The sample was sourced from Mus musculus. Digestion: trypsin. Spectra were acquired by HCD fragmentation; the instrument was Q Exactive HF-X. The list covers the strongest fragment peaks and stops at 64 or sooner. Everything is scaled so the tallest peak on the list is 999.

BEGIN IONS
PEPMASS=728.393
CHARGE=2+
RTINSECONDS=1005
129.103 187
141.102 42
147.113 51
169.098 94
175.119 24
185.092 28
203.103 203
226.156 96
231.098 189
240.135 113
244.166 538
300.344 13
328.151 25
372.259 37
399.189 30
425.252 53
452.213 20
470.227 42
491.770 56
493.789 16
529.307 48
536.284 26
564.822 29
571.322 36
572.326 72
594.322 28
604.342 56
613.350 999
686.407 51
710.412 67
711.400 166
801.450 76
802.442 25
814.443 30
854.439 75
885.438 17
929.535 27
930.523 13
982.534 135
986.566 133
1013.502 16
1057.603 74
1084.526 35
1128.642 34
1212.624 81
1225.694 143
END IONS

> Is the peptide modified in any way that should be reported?
No, none.

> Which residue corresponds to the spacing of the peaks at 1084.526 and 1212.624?
The match is lysine (K): gap 128.098, residue mass 128.095.

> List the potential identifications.
* TEPAAGKETGAAKPK [99%]

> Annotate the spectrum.
y1-H2O 129.103, int. PA-CO 141.102, y1 147.113, int. PA 169.098, a2 203.103, y2-H2O 226.156, b2 231.098, int. PAA 240.135, y2 244.166, b3 328.151, y3 372.259, b4 399.189, int. PAAGK 425.252, b5-H2O 452.213, b5 470.227, y10++ 493.789, y11++ 529.307, y12++ 564.822, y13-H2O++ 604.342, y13++ 613.350, y8 801.450, b9 885.438, y9 929.535, y10 986.566, b11 1013.502, y11 1057.603, b12 1084.526, y12 1128.642, b13 1212.624, y13 1225.694